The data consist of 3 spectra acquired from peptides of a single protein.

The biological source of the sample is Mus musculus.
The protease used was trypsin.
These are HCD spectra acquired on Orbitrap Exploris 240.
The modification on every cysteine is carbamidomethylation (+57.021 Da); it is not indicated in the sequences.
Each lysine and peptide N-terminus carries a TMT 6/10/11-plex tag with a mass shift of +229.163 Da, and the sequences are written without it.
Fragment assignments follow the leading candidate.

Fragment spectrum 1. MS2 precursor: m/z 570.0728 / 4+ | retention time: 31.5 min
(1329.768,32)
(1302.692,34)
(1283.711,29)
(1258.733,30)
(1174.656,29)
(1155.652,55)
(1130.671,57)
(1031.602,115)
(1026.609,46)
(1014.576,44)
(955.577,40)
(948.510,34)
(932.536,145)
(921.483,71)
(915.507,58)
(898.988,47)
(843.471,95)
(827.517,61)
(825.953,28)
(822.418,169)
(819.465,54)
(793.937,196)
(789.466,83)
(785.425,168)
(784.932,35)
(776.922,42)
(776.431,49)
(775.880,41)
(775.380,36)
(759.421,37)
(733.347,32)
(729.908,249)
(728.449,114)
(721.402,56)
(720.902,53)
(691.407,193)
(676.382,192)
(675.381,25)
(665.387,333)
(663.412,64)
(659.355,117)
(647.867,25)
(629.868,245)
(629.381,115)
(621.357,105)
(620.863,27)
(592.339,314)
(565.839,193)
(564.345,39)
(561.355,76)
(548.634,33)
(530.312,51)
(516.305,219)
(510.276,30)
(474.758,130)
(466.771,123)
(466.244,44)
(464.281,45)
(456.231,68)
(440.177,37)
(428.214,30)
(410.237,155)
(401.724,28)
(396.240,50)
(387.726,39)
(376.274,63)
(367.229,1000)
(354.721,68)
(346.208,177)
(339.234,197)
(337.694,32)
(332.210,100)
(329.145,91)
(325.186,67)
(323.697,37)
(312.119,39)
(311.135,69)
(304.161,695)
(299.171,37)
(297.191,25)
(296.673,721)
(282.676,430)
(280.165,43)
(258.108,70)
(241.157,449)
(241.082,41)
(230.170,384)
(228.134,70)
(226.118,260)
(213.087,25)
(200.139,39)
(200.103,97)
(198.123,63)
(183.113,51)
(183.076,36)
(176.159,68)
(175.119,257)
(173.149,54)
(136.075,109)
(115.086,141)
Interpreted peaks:
ion	m/z
y1 +R	175.119
y2 +E	304.161
y6	932.536
y6^2+	466.771
y7 +V	1031.602
y7^2+	516.305
y8 +V	1130.671
y8^2+	565.839
y9 +Q	1258.733
y9^2+	629.868
y10 +A	1329.768
y10^2+	665.387
y11^2+ +E	729.908
y12^2+ +Q	793.937
y13^2+ +V	843.471
b1 +H	367.229
b2 +P	464.281
b3 +Q	592.339
b3^2+	296.673
b4 +V	691.407
b4^2+	346.208
b5 +Q	819.465
b5^2+	410.237
b6 +E	948.510
b6^2+	474.758
b7^2+ +A	510.276
y4-17	759.421
y6-17	915.507
y7-17	1014.576
y9-18^2+	620.863
y9-17^2+	621.357
y11-18^2+	720.902
y11-17^2+	721.402
y12-18^2+	784.932
y12-17^2+	785.425
y14-17^2+	898.988
b4-17^2+	337.694
b5-17^2+	401.724
b6-17^2+	466.244
a1	339.234
a3	564.345
a4	663.412
internal-PQ-28	198.123
internal-AQ	200.103
internal-QV-28	200.139
internal-PQ	226.118
internal-QV	228.134
internal-QE	258.108
internal-AQV	299.171
internal-QEA-18	311.135
internal-PQV	325.186
internal-QEA	329.145
internal-VQEA	428.214
internal-GVKD	629.381
cleaved tag	230.170
Best match: HPQVQEAQVVGVKDER
ID confidence: 99%

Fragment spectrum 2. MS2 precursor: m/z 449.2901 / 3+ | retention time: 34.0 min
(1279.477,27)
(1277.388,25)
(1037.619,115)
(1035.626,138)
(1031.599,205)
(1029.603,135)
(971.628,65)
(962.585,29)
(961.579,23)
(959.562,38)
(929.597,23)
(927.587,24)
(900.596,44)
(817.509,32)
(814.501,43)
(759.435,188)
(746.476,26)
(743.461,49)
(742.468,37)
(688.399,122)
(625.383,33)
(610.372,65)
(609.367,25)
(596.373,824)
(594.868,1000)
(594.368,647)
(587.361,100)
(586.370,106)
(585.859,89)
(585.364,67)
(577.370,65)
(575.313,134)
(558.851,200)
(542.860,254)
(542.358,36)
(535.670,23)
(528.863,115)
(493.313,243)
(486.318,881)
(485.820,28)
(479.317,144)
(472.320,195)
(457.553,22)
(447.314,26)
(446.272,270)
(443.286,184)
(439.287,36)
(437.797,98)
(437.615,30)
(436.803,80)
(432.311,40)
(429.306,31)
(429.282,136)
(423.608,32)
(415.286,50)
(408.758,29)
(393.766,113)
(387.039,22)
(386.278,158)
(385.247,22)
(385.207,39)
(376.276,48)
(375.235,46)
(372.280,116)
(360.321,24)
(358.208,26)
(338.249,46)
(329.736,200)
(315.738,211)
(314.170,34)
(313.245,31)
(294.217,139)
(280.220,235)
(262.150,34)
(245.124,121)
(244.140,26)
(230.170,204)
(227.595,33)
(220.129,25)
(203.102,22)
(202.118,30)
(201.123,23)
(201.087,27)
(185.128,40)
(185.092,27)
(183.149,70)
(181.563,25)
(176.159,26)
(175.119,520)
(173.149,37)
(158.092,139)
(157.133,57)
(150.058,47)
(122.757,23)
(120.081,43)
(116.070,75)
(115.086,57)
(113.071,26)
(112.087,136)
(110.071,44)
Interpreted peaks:
ion	m/z
y1 +R	175.119
y2 +S	262.150
y3 +I	375.235
y4 +A	446.272
y5 +E	575.313
y6 +L	688.399
y7 +A	759.435
b1^2+ +K	294.217
b2^2+ +A	329.736
b3^2+ +L	386.278
b4 +E	900.596
b5 +A	971.628
b5^2+	486.318
b6^2+ +I	542.860
b7^2+ +S	586.370
y1-17	158.092
y2-18	244.140
y2-17	245.124
y3-17	358.208
b7-18^2+	577.370
parent-18^3+	443.286
internal-ALE	314.170
internal-ALEA	385.207
imm R-17	112.087
cleaved tag	230.170
Best match: KALEAISR
ID confidence: 99%

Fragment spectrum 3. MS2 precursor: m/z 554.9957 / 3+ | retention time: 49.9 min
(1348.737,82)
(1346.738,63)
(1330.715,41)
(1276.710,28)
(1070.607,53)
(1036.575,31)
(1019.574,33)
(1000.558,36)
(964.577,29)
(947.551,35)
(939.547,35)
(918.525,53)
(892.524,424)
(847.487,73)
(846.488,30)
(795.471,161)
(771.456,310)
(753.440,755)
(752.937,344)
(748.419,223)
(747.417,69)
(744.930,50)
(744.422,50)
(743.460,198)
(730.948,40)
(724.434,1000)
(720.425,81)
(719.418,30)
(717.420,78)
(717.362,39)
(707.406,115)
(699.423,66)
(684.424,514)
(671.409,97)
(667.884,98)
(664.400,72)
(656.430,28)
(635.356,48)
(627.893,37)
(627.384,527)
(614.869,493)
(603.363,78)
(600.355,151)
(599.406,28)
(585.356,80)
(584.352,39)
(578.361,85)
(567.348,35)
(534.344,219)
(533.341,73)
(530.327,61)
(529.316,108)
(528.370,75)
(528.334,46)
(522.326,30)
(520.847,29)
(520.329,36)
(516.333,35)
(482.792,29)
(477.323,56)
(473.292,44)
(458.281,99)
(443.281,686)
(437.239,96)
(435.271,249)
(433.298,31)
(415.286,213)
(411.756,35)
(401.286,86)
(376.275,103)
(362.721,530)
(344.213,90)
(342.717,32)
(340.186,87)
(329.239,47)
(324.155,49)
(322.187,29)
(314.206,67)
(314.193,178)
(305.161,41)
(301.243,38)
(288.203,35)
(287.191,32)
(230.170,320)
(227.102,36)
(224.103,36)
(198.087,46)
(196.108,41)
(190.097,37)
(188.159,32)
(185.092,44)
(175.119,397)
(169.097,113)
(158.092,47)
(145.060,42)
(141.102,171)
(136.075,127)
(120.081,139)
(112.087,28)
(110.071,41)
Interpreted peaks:
ion	m/z
y1 +R	175.119
y2 +I	288.203
y3 +L	401.286
y4 +E	530.327
y5 +P	627.384
y5^2+	314.193
y6 +P	724.434
y6^2+	362.721
y7 +A	795.471
y8 +P	892.524
y10 +GS	1036.575
b1 +G	287.191
b2 +G	344.213
b3 +V	443.281
b6 +IAG	684.424
b7 +S	771.456
b9 +PA	939.547
y1-17	158.092
y6-17	707.406
b7-18	753.440
a3	415.286
a6	656.430
a7	743.460
internal-PA-28	141.102
internal-GS	145.060
internal-PA	169.097
internal-SP	185.092
internal-PE	227.102
internal-PPE	324.155
internal-PEL	340.186
internal-PPEL	437.239
imm R-17	112.087
cleaved tag	230.170
Best match: GGVIAGSPAPPELIR
ID confidence: 99%

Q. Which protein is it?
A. Medium-chain acyl-CoA ligase ACSF2, mitochondrial (Acsf2, Q8VCW8).

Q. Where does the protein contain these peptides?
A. KALEAISR (340-347), GGVIAGSPAPPELIR (379-393), HPQVQEAQVVGVKDER (532-547).

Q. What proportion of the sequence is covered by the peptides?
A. Sequence coverage is 6% (39 of 615 residues).